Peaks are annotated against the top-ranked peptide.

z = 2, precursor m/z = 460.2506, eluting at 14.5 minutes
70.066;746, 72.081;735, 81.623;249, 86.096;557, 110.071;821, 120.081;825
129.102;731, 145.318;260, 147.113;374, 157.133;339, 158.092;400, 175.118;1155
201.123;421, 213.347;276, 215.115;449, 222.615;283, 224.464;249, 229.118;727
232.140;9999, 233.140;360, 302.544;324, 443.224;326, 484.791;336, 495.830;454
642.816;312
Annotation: 175.118: y1, 232.140: y2, 201.123: b2, 158.092: y1-NH3, 215.115: y2-NH3, 86.096: imm(L/I), 233.140: y2 isotope
Possible identities: {"SLEETKGR": "40%", "other": "60%"}
Neutral mass: 918.487 Da

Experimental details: Sample origin: Coriolopsis gallica. The sample: strain: CLBE55 (BRFM 3473); material: culture supernatant (secretome); medium: M7 medium with 300 µM CuSO4. The digesting enzyme was trypsin. The peptides were measured on Q Exactive HF.